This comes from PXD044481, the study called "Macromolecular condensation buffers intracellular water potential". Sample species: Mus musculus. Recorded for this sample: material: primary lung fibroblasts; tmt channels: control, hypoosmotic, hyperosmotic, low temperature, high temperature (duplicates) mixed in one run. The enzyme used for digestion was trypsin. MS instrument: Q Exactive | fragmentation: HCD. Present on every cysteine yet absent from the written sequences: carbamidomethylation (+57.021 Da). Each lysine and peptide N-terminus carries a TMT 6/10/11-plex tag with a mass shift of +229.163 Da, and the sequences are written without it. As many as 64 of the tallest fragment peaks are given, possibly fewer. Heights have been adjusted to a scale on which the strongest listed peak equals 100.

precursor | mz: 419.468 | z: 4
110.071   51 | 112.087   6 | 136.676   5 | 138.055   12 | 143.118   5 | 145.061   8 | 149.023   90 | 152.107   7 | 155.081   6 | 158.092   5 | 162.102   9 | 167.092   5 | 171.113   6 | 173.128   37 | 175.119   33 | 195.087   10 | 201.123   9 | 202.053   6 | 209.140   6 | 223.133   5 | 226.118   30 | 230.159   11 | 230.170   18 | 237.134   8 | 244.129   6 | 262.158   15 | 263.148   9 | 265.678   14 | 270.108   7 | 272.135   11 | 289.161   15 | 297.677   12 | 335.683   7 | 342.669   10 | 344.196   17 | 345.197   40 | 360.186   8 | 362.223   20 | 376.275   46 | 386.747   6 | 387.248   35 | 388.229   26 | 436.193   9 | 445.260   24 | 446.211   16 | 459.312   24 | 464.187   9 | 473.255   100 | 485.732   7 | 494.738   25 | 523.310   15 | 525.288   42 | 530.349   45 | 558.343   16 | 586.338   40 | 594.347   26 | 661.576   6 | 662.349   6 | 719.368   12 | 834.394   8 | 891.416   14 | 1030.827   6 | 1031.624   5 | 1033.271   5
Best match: DQLTPGDGHHVNR (0.99)
Calculated monoisotopic mass: 1673.8437 Da; Intensity explained: 50%; Cleavages seen: 12 of 12; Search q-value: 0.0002; Source protein: Heat shock 70 kDa protein 13 (Hspa13, Q8BM72); Protein's organism: Mus musculus; Neutral mass: 1673.843 Da; Residues whose order the peaks leave open: none
Assigned peaks: 110.071 = H immonium, 112.087 = R-NH3 immonium, 155.081 = int(PG), 158.092 = y1-NH3, 167.092 = int(GH-CO), 175.119 = y1, 195.087 = int(GH), 209.140 = int(HV-CO), 230.170 = tag ion, 237.134 = int(HV), 263.148 = y4^2+, 270.108 = int(PGD), 272.135 = y2-NH3, 289.161 = y2, 345.197 = b1, 360.186 = y6^2+, 388.229 = y3, 445.260 = a2, 446.211 = y8^2+, 464.187 = int(PGDGH), 473.255 = b2, 485.732 = y9-H2O^2+, 494.738 = y9^2+, 525.288 = y4, 558.343 = a3, 586.338 = b3, 662.349 = y5, 719.368 = y6, 834.394 = y7, 891.416 = y8